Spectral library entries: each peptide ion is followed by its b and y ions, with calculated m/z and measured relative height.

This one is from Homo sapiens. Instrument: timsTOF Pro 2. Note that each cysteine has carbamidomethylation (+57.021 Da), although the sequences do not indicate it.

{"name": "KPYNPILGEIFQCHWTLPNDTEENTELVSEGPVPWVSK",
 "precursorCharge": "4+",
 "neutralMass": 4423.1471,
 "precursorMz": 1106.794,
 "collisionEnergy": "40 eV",
 "mz_values": [592.819,616.345,713.398,812.466,869.488,998.531,1049.533,1085.563,1098.059,1115.529,1184.631,1263.118,1297.715,1327.639,1564.227],
 "intensity_values": [44,100,37,26,43,19,58,44,70,71,56,34,38,79,41],
 "label": ["y11++","y5+","b6+","y7+","y8+","y9+","b17++","y10+","b18++","y20++","y11+","b21++","y12+","b22++","b26++"]}

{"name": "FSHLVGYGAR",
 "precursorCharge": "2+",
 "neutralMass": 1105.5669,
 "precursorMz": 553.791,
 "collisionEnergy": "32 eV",
 "mz_values": [372.167,485.251,523.262,584.319,622.331,735.415,872.474],
 "intensity_values": [100,72,78,77,92,75,88],
 "label": ["b3+","b4+","y5+","b5+","y6+","y7+","y8+"]}

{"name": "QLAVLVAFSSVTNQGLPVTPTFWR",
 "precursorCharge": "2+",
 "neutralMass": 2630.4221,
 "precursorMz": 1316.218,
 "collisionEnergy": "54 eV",
 "mz_values": [242.150,313.187,412.255,508.267,525.340,609.314,624.408,695.445,706.367,807.415,842.513,906.483,929.545,1003.536,1016.578,1115.646,1116.620,1173.641,1216.694,1301.700,1415.743,1516.791,1628.901],
 "intensity_values": [86,40,14,42,69,32,80,19,54,54,51,46,30,100,45,91,34,63,32,42,48,46,39],
 "label": ["b2+","b3+","b4+","y3+","b5+","y4+","b6+","b7+","y5+","y6+","b8+","y7+","b9+","y8+","b10+","b11+","y9+","y10+","b12+","y11+","y12+","y13+","b16+"]}

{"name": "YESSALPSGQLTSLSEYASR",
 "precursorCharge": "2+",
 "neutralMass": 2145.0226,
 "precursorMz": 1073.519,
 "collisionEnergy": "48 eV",
 "mz_values": [293.113,333.188,380.145,538.214,625.294,651.298,712.326,825.410,1013.490,1126.574,1254.632,1311.654,1398.686,1495.739],
 "intensity_values": [78,42,100,49,54,38,51,54,54,56,8,22,42,45],
 "label": ["b2+","y3+","b3+","b5+","y5+","b6+","y6+","y7+","y9+","y10+","y11+","y12+","y13+","y14+"]}

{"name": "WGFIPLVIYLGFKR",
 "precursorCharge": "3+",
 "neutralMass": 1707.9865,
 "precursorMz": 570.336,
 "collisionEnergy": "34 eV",
 "mz_values": [244.108,303.214,310.698,391.176,450.282,498.305,504.261,507.304,554.847,601.313,603.374,620.388,714.397,783.451,813.466,896.535,926.550,995.604,1108.688,1205.740,1259.719],
 "intensity_values": [39,5,52,37,59,68,40,42,49,47,29,92,37,100,33,67,34,71,42,34,5],
 "label": ["b2+","y2+","y5++","b3+","y3+","y8++","b4+","y4+","y9++","b5+","y10++","y5+","b6+","y6+","b7+","y7+","b8+","y8+","y9+","y10+","b11+"]}

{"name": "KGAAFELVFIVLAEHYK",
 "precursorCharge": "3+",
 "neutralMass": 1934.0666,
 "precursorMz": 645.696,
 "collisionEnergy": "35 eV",
 "mz_values": [257.161,310.176,328.198,380.703,408.734,430.237,447.235,475.266,482.269,486.779,538.811,560.313,576.278,588.345,604.309,609.848,647.315,717.393,760.399,804.445,813.456,816.461,859.467,875.482,963.530,972.551,1076.614,1119.620,1175.682,1218.688,1331.772],
 "intensity_values": [19,18,19,18,10,31,13,16,18,16,21,34,20,16,56,4,31,74,100,12,17,66,40,14,44,33,17,12,14,13,8],
 "label": ["b3+","y2+","b4+","y6++","b8++","y7++","y3+","b5+","b9++","y8++","b10++","y9++","y4+","b11++","b6+","y10++","y5+","b7+","y6+","y13++","b15++","b8+","y7+","y15++","b9+","y8+","b10+","y9+","b11+","y10+","y11+"]}

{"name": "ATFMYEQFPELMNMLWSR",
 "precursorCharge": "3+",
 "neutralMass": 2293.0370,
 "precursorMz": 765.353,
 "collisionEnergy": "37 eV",
 "mz_values": [320.160,448.230,451.201,469.223,525.765,561.314,614.264,638.812,692.355,712.347,743.307,776.376,806.398,871.365,922.429,937.438,1018.434,1050.522,1061.483,1179.565,1244.529,1276.618,1423.686,1551.745],
 "intensity_values": [73,63,58,77,68,82,40,100,66,75,40,90,40,49,33,21,47,52,54,49,41,19,25,54],
 "label": ["b3+","y3+","b4+","y7++","y8++","y4+","b5+","y10++","y5+","y11++","b6+","y12++","y6+","b7+","y14++","y7+","b8+","y8+","y16++","y9+","b10+","y10+","y11+","y12+"]}

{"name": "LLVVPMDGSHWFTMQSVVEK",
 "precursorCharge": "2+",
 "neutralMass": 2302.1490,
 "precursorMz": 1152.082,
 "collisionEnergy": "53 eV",
 "mz_values": [326.244,425.312,561.324,912.486,921.471,1049.545,1254.619,1382.693],
 "intensity_values": [100,62,62,82,60,66,40,46],
 "label": ["b3+","b4+","y5+","b9+","y8+","b10+","y10+","b12+"]}

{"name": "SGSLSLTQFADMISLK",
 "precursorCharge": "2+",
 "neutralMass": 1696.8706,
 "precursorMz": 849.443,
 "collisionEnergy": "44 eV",
 "mz_values": [232.093,260.197,345.177,347.229,432.209,460.313,545.293,591.353,646.341,706.380,774.399,777.417,921.468,924.486,992.505,1052.544,1107.532,1153.592,1238.572,1266.676,1353.708,1466.792],
 "intensity_values": [29,35,34,52,40,29,74,77,86,57,28,72,25,100,12,10,24,32,24,26,40,24],
 "label": ["b3+","y2+","b4+","y3+","b5+","y4+","b6+","y5+","b7+","y6+","b8+","y7+","b9+","y8+","b10+","y9+","b11+","y10+","b12+","y11+","y12+","y13+"]}

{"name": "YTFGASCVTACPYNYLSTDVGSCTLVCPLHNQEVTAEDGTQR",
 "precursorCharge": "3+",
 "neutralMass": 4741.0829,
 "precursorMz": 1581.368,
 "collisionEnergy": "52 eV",
 "mz_values": [461.247,576.274,787.308,877.401,1058.461,1218.492,1286.100,1347.614],
 "intensity_values": [99,79,54,34,54,63,77,100],
 "label": ["y4+","y5+","b7+","y8+","b10+","b11+","y23++","y12+"]}